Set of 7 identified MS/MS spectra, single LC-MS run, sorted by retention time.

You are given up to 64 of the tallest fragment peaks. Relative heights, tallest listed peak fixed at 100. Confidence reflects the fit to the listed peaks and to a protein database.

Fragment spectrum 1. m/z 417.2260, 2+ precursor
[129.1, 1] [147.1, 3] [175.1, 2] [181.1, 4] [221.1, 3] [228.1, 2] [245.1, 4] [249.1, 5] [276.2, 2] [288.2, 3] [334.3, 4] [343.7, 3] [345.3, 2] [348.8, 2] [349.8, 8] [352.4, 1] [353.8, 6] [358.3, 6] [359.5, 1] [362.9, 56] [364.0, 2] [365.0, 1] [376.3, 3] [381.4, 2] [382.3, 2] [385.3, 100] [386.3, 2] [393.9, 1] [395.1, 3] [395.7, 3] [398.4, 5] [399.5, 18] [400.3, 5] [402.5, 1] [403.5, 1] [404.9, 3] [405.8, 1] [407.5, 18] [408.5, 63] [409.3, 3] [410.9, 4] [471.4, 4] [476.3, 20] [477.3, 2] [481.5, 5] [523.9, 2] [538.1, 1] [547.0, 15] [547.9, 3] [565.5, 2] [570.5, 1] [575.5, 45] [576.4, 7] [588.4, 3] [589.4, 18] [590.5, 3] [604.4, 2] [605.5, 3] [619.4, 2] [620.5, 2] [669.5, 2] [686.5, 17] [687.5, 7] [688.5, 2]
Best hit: M(ox)PLLSEK
Posterior probability: 0.99
Molecular formula: C36H64N8O12S
Precursor error: +1.2 ppm
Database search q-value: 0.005
Observed mass: 832.437 Da
Peak identities:
[129.1, 1][none] [147.1, 3][y1] [175.1, 2][none] [181.1, 4][none] [221.1, 3][none] [228.1, 2][none] [245.1, 4][b2] [249.1, 5][none] [276.2, 2][none] [288.2, 3][none] [334.3, 4][none] [343.7, 3][none] [345.3, 2][y3-H2O] [348.8, 2][none] [349.8, 8][none] [352.4, 1][none] [353.8, 6][none] [358.3, 6][b3] [359.5, 1][b3 13C] [362.9, 56][none] [364.0, 2][none] [365.0, 1][none] [376.3, 3][none] [381.4, 2][none] [382.3, 2][none] [385.3, 100][none] [386.3, 2][none] [393.9, 1][none] [395.1, 3][none] [395.7, 3][none] [398.4, 5][none] [399.5, 18][none] [400.3, 5][none] [402.5, 1][none] [403.5, 1][none] [404.9, 3][none] [405.8, 1][none] [407.5, 18][none] [408.5, 63][precursor-H2O++] [409.3, 3][none] [410.9, 4][none] [471.4, 4][b4] [476.3, 20][y4] [477.3, 2][y4 13C] [481.5, 5][none] [523.9, 2][none] [538.1, 1][none] [547.0, 15][none] [547.9, 3][none] [565.5, 2][none] [570.5, 1][none] [575.5, 45][none] [576.4, 7][none] [588.4, 3][none] [589.4, 18][y5] [590.5, 3][y5 13C] [604.4, 2][none] [605.5, 3][none] [619.4, 2][none] [620.5, 2][none] [669.5, 2][none] [686.5, 17][y6] [687.5, 7][none] [688.5, 2][none]

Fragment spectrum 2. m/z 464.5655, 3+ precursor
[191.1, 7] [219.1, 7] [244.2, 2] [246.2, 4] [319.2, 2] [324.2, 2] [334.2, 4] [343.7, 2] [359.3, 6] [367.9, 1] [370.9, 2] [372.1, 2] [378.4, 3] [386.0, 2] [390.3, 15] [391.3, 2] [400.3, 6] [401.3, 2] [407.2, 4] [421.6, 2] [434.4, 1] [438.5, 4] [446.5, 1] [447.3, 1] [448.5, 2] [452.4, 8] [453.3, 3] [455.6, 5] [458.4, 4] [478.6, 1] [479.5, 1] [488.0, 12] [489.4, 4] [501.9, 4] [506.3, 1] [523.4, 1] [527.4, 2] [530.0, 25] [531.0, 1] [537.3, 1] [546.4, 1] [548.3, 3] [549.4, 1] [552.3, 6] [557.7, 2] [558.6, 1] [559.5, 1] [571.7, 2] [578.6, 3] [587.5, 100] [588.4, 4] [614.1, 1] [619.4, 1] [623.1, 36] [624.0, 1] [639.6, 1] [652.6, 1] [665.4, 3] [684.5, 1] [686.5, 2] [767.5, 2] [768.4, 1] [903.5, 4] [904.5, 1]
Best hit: FADYKDYVAATK
Posterior probability: 0.99
Molecular formula: C65H94N14O20
Precursor error: -1.6 ppm
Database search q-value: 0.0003
Observed mass: 1390.675 Da
Peak identities:
[191.1, 7][a2] [219.1, 7][b2] [244.2, 2][none] [246.2, 4][none] [319.2, 2][y3] [324.2, 2][none] [334.2, 4][b3] [343.7, 2][none] [359.3, 6][none] [367.9, 1][none] [370.9, 2][none] [372.1, 2][none] [378.4, 3][none] [386.0, 2][none] [390.3, 15][y4] [391.3, 2][y4 13C] [400.3, 6][none] [401.3, 2][none] [407.2, 4][none] [421.6, 2][none] [434.4, 1][none] [438.5, 4][none] [446.5, 1][none] [447.3, 1][none] [448.5, 2][none] [452.4, 8][b7++] [453.3, 3][none] [455.6, 5][none] [458.4, 4][none] [478.6, 1][none] [479.5, 1][none] [488.0, 12][none] [489.4, 4][y5] [501.9, 4][b8++] [506.3, 1][none] [523.4, 1][none] [527.4, 2][none] [530.0, 25][y9++] [531.0, 1][none] [537.3, 1][none] [546.4, 1][none] [548.3, 3][none] [549.4, 1][none] [552.3, 6][none] [557.7, 2][none] [558.6, 1][none] [559.5, 1][none] [571.7, 2][none] [578.6, 3][none] [587.5, 100][y10++] [588.4, 4][none] [614.1, 1][none] [619.4, 1][none] [623.1, 36][y11++] [624.0, 1][none] [639.6, 1][none] [652.6, 1][none] [665.4, 3][none] [684.5, 1][none] [686.5, 2][none] [767.5, 2][none] [768.4, 1][none] [903.5, 4][b7] [904.5, 1][b7 13C]

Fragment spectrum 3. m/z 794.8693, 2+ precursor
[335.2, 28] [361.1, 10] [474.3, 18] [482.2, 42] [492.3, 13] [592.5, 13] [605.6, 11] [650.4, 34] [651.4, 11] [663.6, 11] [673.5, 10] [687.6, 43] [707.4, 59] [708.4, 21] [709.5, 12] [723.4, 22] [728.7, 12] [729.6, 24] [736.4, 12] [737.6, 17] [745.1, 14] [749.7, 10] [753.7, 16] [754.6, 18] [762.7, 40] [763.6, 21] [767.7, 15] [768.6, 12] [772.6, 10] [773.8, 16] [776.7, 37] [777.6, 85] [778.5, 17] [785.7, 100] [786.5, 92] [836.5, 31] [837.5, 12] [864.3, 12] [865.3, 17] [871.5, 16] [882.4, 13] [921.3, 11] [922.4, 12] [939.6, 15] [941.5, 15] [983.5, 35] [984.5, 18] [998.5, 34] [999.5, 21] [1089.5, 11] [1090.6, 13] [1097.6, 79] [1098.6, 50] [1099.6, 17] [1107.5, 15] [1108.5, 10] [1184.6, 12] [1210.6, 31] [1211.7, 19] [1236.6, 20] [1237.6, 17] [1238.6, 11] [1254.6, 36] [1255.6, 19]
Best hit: GGTYLNM(ox)EGPAFSTK
Posterior probability: 0.99
Molecular formula: C69H105N17O24S
Precursor error: +0.1 ppm
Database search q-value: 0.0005
Observed mass: 1587.724 Da
Peak identities:
[335.2, 28][y3] [361.1, 10][b4-H2O] [474.3, 18][b5-H2O] [482.2, 42][y4] [492.3, 13][b5 or y9++] [592.5, 13][none] [605.6, 11][none] [650.4, 34][y6] [651.4, 11][y6 13C] [663.6, 11][none] [673.5, 10][none] [687.6, 43][y12++] [707.4, 59][y7] [708.4, 21][y7 13C] [709.5, 12][none] [723.4, 22][none] [728.7, 12][none] [729.6, 24][none] [736.4, 12][b7-NH3] [737.6, 17][none] [745.1, 14][none] [749.7, 10][none] [753.7, 16][none] [754.6, 18][none] [762.7, 40][none] [763.6, 21][none] [767.7, 15][none] [768.6, 12][none] [772.6, 10][none] [773.8, 16][none] [776.7, 37][none] [777.6, 85][none] [778.5, 17][none] [785.7, 100][precursor-H2O++] [786.5, 92][none] [836.5, 31][y8] [837.5, 12][y8 13C] [864.3, 12][b8-H2O] [865.3, 17][b8-NH3] [871.5, 16][none] [882.4, 13][b8] [921.3, 11][b9-H2O] [922.4, 12][b9-NH3] [939.6, 15][none] [941.5, 15][none] [983.5, 35][y9] [984.5, 18][y9 13C] [998.5, 34][none] [999.5, 21][none] [1089.5, 11][b11-H2O] [1090.6, 13][b11-NH3] [1097.6, 79][y10] [1098.6, 50][y10 13C] [1099.6, 17][none] [1107.5, 15][b11] [1108.5, 10][b11 13C] [1184.6, 12][none] [1210.6, 31][y11] [1211.7, 19][y11 13C] [1236.6, 20][b12-H2O] [1237.6, 17][b12-H2O 13C] [1238.6, 11][none] [1254.6, 36][b12] [1255.6, 19][b12 13C]

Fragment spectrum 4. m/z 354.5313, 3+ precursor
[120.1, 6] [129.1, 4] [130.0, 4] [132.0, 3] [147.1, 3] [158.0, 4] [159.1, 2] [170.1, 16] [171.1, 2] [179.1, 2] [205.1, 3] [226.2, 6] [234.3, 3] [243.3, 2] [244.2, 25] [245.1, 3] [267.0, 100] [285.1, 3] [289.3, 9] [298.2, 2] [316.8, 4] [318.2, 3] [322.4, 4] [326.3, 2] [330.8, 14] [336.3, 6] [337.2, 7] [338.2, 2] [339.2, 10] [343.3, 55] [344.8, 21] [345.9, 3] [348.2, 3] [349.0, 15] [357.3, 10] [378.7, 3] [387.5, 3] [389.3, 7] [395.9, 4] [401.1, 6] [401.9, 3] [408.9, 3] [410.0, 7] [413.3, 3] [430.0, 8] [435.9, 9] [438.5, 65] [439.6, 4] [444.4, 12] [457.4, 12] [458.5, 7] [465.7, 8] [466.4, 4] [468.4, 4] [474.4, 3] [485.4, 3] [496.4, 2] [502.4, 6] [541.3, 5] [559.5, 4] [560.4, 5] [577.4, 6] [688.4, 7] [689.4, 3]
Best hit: WKDFQLPK
Posterior probability: 0.99
Molecular formula: C52H76N12O12
Precursor error: +1.4 ppm
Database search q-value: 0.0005
Observed mass: 1060.572 Da
Peak identities:
[120.1, 6][imm F] [129.1, 4][none] [130.0, 4][none] [132.0, 3][none] [147.1, 3][y1] [158.0, 4][none] [159.1, 2][none] [170.1, 16][none] [171.1, 2][none] [179.1, 2][none] [205.1, 3][none] [226.2, 6][none] [234.3, 3][none] [243.3, 2][none] [244.2, 25][y2] [245.1, 3][none] [267.0, 100][none] [285.1, 3][none] [289.3, 9][b4++] [298.2, 2][none] [316.8, 4][none] [318.2, 3][none] [322.4, 4][none] [326.3, 2][none] [330.8, 14][none] [336.3, 6][none] [337.2, 7][none] [338.2, 2][none] [339.2, 10][y3-H2O] [343.3, 55][none] [344.8, 21][none] [345.9, 3][none] [348.2, 3][none] [349.0, 15][precursor-H2O+++] [357.3, 10][y3] [378.7, 3][none] [387.5, 3][none] [389.3, 7][none] [395.9, 4][none] [401.1, 6][none] [401.9, 3][none] [408.9, 3][none] [410.0, 7][none] [413.3, 3][none] [430.0, 8][none] [435.9, 9][none] [438.5, 65][y7++] [439.6, 4][none] [444.4, 12][none] [457.4, 12][none] [458.5, 7][none] [465.7, 8][none] [466.4, 4][none] [468.4, 4][none] [474.4, 3][none] [485.4, 3][y4] [496.4, 2][none] [502.4, 6][none] [541.3, 5][none] [559.5, 4][none] [560.4, 5][none] [577.4, 6][b4] [688.4, 7][none] [689.4, 3][none]

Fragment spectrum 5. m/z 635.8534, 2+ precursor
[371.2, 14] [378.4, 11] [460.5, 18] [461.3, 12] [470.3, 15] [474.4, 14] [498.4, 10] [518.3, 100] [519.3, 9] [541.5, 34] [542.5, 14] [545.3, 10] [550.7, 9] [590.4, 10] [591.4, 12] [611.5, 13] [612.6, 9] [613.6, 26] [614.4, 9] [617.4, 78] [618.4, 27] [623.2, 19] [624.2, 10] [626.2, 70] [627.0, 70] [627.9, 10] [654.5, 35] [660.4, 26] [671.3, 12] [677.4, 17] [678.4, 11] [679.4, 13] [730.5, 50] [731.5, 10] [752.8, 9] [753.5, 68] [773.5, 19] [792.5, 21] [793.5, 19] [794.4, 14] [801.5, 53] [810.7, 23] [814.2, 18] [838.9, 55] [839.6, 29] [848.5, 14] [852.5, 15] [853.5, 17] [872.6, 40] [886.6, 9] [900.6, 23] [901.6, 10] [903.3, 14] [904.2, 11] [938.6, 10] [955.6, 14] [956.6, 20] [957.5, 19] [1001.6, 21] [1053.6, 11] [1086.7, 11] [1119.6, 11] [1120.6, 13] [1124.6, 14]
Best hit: LGVEAALVGQDAK
Posterior probability: 0.99
Molecular formula: C55H95N15O19
Precursor error: -0.5 ppm
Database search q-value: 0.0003
Observed mass: 1269.692 Da
Peak identities:
[371.2, 14][a4] [378.4, 11][none] [460.5, 18][none] [461.3, 12][y4] [470.3, 15][b5] [474.4, 14][none] [498.4, 10][none] [518.3, 100][y5] [519.3, 9][y5 13C] [541.5, 34][b6] [542.5, 14][b6 13C] [545.3, 10][none] [550.7, 9][none] [590.4, 10][none] [591.4, 12][none] [611.5, 13][none] [612.6, 9][none] [613.6, 26][none] [614.4, 9][none] [617.4, 78][y6] [618.4, 27][y6 13C] [623.2, 19][none] [624.2, 10][none] [626.2, 70][none] [627.0, 70][none] [627.9, 10][none] [654.5, 35][b7] [660.4, 26][none] [671.3, 12][none] [677.4, 17][none] [678.4, 11][none] [679.4, 13][none] [730.5, 50][y7] [731.5, 10][y7 13C] [752.8, 9][none] [753.5, 68][b8] [773.5, 19][none] [792.5, 21][b9-H2O] [793.5, 19][none] [794.4, 14][none] [801.5, 53][y8] [810.7, 23][b9] [814.2, 18][none] [838.9, 55][none] [839.6, 29][none] [848.5, 14][none] [852.5, 15][none] [853.5, 17][none] [872.6, 40][y9] [886.6, 9][none] [900.6, 23][none] [901.6, 10][none] [903.3, 14][none] [904.2, 11][none] [938.6, 10][b10] [955.6, 14][none] [956.6, 20][none] [957.5, 19][none] [1001.6, 21][y10] [1053.6, 11][b11] [1086.7, 11][none] [1119.6, 11][none] [1120.6, 13][none] [1124.6, 14][b12]

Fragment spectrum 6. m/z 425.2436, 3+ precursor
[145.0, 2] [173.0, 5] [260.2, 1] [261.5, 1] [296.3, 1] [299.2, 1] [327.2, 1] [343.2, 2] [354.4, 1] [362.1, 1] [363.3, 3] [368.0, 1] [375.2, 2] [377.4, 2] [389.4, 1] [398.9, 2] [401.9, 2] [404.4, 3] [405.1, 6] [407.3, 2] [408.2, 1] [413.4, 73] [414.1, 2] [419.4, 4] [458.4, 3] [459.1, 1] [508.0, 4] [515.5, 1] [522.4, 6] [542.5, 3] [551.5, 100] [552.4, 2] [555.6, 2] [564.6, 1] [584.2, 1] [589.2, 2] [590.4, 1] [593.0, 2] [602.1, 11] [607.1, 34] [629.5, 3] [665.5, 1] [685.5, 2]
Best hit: ATSVLHYLIEK
Posterior probability: 0.99
Molecular formula: C59H96N14O17
Precursor error: +0.9 ppm
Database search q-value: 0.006
Observed mass: 1272.709 Da
Peak identities:
[145.0, 2][none] [173.0, 5][b2] [260.2, 1][none] [261.5, 1][none] [296.3, 1][none] [299.2, 1][none] [327.2, 1][none] [343.2, 2][none] [354.4, 1][none] [362.1, 1][none] [363.3, 3][none] [368.0, 1][none] [375.2, 2][none] [377.4, 2][none] [389.4, 1][none] [398.9, 2][none] [401.9, 2][none] [404.4, 3][none] [405.1, 6][none] [407.3, 2][none] [408.2, 1][none] [413.4, 73][none] [414.1, 2][none] [419.4, 4][precursor-H2O+++] [458.4, 3][y7++] [459.1, 1][none] [508.0, 4][y8++] [515.5, 1][none] [522.4, 6][none] [542.5, 3][y9-H2O++] [551.5, 100][y9++] [552.4, 2][none] [555.6, 2][none] [564.6, 1][none] [584.2, 1][none] [589.2, 2][none] [590.4, 1][none] [593.0, 2][none] [602.1, 11][y10++] [607.1, 34][none] [629.5, 3][none] [665.5, 1][none] [685.5, 2][none]

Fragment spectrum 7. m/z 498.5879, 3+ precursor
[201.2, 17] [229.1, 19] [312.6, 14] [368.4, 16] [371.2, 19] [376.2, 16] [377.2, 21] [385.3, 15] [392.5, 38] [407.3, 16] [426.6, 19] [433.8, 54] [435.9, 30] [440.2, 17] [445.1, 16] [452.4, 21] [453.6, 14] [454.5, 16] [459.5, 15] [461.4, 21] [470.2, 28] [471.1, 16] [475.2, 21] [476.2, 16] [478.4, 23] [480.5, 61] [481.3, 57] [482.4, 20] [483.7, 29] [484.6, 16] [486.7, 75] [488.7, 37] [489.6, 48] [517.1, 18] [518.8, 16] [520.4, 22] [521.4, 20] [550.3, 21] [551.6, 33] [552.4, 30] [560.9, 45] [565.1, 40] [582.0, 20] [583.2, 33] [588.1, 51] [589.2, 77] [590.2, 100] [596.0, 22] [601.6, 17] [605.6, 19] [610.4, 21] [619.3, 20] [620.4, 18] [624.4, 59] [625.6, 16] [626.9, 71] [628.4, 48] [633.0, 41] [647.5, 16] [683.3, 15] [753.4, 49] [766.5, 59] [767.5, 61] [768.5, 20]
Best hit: EAGAEGIIEYSLNK
Posterior probability: 0.99
Molecular formula: C65H104N16O24
Precursor error: +0.6 ppm
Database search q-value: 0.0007
Observed mass: 1492.742 Da
Peak identities:
[201.2, 17][b2] [229.1, 19][none] [312.6, 14][none] [368.4, 16][none] [371.2, 19][b8++] [376.2, 16][none] [377.2, 21][none] [385.3, 15][none] [392.5, 38][none] [407.3, 16][none] [426.6, 19][none] [433.8, 54][y7++] [435.9, 30][b9++] [440.2, 17][b5-H2O] [445.1, 16][none] [452.4, 21][none] [453.6, 14][none] [454.5, 16][none] [459.5, 15][none] [461.4, 21][y4] [470.2, 28][none] [471.1, 16][none] [475.2, 21][none] [476.2, 16][none] [478.4, 23][none] [480.5, 61][none] [481.3, 57][none] [482.4, 20][none] [483.7, 29][none] [484.6, 16][none] [486.7, 75][none] [488.7, 37][none] [489.6, 48][none] [517.1, 18][none] [518.8, 16][y9++] [520.4, 22][none] [521.4, 20][none] [550.3, 21][none] [551.6, 33][none] [552.4, 30][none] [560.9, 45][b11++] [565.1, 40][none] [582.0, 20][none] [583.2, 33][y10++] [588.1, 51][none] [589.2, 77][none] [590.2, 100][none] [596.0, 22][none] [601.6, 17][none] [605.6, 19][none] [610.4, 21][none] [619.3, 20][none] [620.4, 18][none] [624.4, 59][y5] [625.6, 16][y5 13C] [626.9, 71][none] [628.4, 48][b7] [633.0, 41][none] [647.5, 16][y12++] [683.3, 15][none] [753.4, 49][y6] [766.5, 59][none] [767.5, 61][none] [768.5, 20][none]

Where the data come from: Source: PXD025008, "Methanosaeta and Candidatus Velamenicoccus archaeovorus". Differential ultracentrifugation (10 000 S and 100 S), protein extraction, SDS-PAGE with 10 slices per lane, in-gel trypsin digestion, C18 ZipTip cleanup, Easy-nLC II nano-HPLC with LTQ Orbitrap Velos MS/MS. The sample: run type: fraction series; organism: Methanosaeta and Candidatus Velamenicoccus archaeovorus (enrichment culture); material: cells; medium: methanogenic medium with limonene as carbon source; fraction: gel slice 10. Proteolysis: trypsin. The instrument was LTQ Orbitrap Velos, and the fragmentation method was CID. MS2 resolution: low (0.5 m/z tolerance).